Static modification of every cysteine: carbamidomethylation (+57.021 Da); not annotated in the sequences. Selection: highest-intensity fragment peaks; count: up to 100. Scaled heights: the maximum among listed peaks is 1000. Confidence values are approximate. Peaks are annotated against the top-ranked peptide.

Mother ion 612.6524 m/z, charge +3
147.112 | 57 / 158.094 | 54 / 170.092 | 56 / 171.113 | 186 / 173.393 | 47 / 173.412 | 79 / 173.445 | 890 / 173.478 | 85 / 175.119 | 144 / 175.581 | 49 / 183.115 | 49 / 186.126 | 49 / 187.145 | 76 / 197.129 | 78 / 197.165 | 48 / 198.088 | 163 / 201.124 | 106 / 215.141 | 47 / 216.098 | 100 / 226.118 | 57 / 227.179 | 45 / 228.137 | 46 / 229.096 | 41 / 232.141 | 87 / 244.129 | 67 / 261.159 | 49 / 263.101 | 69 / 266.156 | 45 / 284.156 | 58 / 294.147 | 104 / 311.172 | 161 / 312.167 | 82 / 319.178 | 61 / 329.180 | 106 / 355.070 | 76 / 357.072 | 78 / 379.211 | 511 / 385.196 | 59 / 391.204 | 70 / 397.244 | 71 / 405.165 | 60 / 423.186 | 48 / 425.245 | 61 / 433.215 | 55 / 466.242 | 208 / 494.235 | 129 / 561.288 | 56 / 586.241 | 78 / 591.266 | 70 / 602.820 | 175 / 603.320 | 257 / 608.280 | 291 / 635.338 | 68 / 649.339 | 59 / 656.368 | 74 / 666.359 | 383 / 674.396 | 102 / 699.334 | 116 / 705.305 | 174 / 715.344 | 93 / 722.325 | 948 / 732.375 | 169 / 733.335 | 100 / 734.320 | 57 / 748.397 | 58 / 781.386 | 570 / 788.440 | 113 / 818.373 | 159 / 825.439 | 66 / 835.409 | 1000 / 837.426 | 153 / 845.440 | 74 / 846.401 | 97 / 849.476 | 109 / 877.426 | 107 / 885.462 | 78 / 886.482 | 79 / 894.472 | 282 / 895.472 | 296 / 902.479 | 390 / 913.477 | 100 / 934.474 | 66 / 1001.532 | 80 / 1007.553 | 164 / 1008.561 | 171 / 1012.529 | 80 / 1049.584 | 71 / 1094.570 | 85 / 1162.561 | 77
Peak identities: 175.119 -> y1 | 232.141 -> y2 | 379.211 -> y3 | 494.235 -> y4 | 608.280 -> y5 | 722.325 -> y6 | 835.409 -> y7 | 934.474 -> y8 | 1162.561 -> y10 | 171.113 -> b2 | 433.215 -> b4 | 674.396 -> b6 | 788.440 -> b7 | 902.479 -> b8 | 1001.532 -> b9 | 158.094 -> y1-NH3 | 705.305 -> y6-NH3 | 818.373 -> y7-NH3 | 656.368 -> b6-H2O | 329.180 -> b6-NH3^2 | 885.462 -> b8-NH3
Plausible peptides:
- GLFDKLNNVLNNDFGR (confidence 0.99)
PTMs: none; Chemical formula: C81H126N24O25; Calculated monoisotopic mass: 1834.9326 Da; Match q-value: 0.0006; Organism: Fusobacterium nucleatum
Probably mixed in: QSIIDSIFSGR, 2+, precursor 611.83. Ions: 216.098 -> b2 | 466.242 -> y4 | 666.359 -> y6 | 781.386 -> y7 | 894.472 -> y8 | 1007.553 -> y9

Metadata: Sample from Fusobacterium nucleatum subsp. nucleatum ATCC 23726. Experimental condition: strain: ATCC 23726. Proteolytic enzyme: trypsin. Mass spectrometer: Orbitrap Fusion. Fragmentation method: HCD.